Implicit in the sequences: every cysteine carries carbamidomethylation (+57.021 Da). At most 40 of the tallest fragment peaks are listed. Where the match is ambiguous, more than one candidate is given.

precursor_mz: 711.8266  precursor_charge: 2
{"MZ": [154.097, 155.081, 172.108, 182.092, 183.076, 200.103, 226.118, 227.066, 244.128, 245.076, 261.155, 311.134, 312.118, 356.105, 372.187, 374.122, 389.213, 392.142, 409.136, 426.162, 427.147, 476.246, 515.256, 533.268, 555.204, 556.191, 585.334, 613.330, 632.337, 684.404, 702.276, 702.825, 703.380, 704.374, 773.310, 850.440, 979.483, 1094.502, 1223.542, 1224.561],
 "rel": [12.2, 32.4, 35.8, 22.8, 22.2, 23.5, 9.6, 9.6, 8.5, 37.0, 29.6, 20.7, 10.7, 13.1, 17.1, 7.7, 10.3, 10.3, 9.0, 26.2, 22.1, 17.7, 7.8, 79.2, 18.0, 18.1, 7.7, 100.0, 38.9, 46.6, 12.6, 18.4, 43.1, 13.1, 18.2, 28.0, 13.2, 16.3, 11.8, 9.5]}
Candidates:
- QAQ(deam)DEFAVGSQNK [0.99]
Molecular formula: C59H91N17O24
Matched intensity: 71%
Bonds covered: 10 of 12
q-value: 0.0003
Protein match: Acetyl-CoA acetyltransferase (Acetoacetyl-CoA thiolase) (phaA, Q1LNN6)
Location: 173-185
Protein's organism: Cupriavidus metallidurans
Precursor neutral mass: 1421.639 Da
Matched peaks:
- 172.108: a2
- 182.092: b2-H2O
- 183.076: b2-NH3
- 200.103: b2
- 244.128: y2-NH3
- 245.076: internal Q(deam)D
- 261.155: y2
- 311.134: b3-H2O
- 312.118: b3-NH3
- 372.187: y3-NH3
- 374.122: internal Q(deam)DE
- 389.213: y3
- 392.142: internal DEF
- 426.162: b4-H2O
- 427.147: b4-NH3
- 476.246: y4
- 515.256: y5-H2O
- 533.268: y5
- 555.204: b5-H2O
- 556.191: b5-NH3
- 632.337: y6
- 702.276: b6-H2O
- 702.825: precursor-H2O^2+
- 703.380: y7
- 773.310: b7-H2O
- 850.440: y8
- 979.483: y9
- 1094.502: y10
- 1223.542: y11

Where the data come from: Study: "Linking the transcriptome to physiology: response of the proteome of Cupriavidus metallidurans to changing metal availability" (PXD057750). The biological source of the sample is Cupriavidus metallidurans CH34. The sample: medium: Tris-buffered mineral salt medium with sodium gluconate. The digesting enzyme was trypsin. Spectra were recorded on Orbitrap Exploris 480 using HCD fragmentation.